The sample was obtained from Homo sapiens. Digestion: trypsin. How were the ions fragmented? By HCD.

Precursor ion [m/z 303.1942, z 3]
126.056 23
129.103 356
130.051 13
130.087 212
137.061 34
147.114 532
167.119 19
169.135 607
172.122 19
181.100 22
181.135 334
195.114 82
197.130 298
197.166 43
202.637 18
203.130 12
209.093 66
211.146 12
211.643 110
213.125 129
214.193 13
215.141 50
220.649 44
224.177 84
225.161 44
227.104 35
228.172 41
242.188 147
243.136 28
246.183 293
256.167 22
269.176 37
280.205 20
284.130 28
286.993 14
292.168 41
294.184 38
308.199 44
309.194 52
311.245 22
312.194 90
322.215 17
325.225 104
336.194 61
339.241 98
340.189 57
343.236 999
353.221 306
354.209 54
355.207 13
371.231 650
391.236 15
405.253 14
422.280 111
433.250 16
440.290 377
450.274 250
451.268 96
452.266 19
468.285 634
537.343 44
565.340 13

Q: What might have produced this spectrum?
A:
1. KLEPPPVK: 0.99

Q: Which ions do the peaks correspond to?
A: y1 147.114, y2 246.183, y3 343.236, y3^2 172.122, y4 440.290, y4^2 220.649, y5 537.343, y5^2 269.176, b2 242.188, b3 371.231, b4 468.285, b5 565.340, y1-H2O 129.103, y1-NH3 130.087, y2-H2O 228.172, y3-H2O 325.225, y4-H2O 422.280, b2-H2O 224.177, b2-NH3 225.161, b3-H2O 353.221, b4-H2O 450.274, a2 214.193, int. PP-CO 167.119, int. PV-CO 169.135, int. PP 195.114, int. PV 197.130, int. EP-H2O 209.093, int. LE-CO 215.141, int. EP 227.104, int. LE 243.136, int. PPP 292.168, int. PPV 294.184, int. LEP 340.189, int. PPPV 391.236

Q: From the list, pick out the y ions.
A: y1, y2, y3, y4 and y5.

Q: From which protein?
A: Breast cancer anti-estrogen resistance protein 3 (BCAR3, O75815), residues 814 to 821.

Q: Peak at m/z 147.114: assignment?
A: It is y1 at m/z 147.114: the last residue (K), charge 1+.

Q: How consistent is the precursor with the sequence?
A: The calculated value is m/z 303.1919, and the resulting error is +7.6 ppm.